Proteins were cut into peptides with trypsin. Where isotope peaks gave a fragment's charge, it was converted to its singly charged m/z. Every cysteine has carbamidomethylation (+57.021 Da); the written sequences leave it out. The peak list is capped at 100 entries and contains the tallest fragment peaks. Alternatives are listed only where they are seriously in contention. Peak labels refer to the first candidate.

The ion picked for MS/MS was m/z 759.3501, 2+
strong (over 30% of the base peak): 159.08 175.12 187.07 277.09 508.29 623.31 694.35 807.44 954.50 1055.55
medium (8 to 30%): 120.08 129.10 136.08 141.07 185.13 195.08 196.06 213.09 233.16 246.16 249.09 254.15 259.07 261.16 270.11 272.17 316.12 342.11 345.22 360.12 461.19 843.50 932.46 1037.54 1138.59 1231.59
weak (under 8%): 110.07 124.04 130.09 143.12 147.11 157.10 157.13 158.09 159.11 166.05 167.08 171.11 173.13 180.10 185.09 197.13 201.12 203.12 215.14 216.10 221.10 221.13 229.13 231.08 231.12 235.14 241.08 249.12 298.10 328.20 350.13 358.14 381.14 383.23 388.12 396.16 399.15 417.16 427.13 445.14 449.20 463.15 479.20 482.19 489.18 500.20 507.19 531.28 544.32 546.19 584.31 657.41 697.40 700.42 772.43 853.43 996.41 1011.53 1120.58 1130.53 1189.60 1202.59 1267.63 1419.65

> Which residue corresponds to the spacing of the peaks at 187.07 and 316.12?
Here the gap is 129.05, a match for glutamate (E) with its residue mass of 129.04.

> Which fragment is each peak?
immonium F	120.08
immonium Y	136.08
int VA-CO	143.12
int LA-CO	157.13
y1-NH3	158.09
a2	159.08
int VA	171.11
y1	175.12
int LA	185.13
b2	187.07
int M[Oxidation]T-CO	221.10
int TF-CO	221.13
y2-NH3	229.13
int M[Oxidation]T-H2O	231.08
int FL-CO	233.16
y2	246.16
int M[Oxidation]T	249.09
int TF	249.12
int EM[Oxidation]-H2O	259.07
int FL	261.16
int EM[Oxidation]	277.09
b3-H2O	298.10
b3	316.12
y3-NH3	328.20
y3	345.22
int ADY	350.13
int M[Oxidation]TF	396.16
b4-CH4SO	399.15
b4-H2O	445.14
int ADYV	449.20
b4	463.15
b5-CH4SO	500.20
y4	508.29
b5-H2O	546.19
y5	623.31
y6	694.35
y7	807.44
y8	954.50
y9-H2O	1037.54
y9	1055.55
y10-CH4SO	1138.59
y10	1202.59
y11-CH4SO	1267.63

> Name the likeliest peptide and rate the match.
GEEM[Oxidation]TFLADYVAR - very high

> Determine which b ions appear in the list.
b2, b3 and b4.

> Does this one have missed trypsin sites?
Count: 0.

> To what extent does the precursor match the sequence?
Expected m/z 759.3507; deviation -0.8 ppm.

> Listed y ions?
y1, y2, y3, y4, y5, y6, y7, y8, y9 and y10.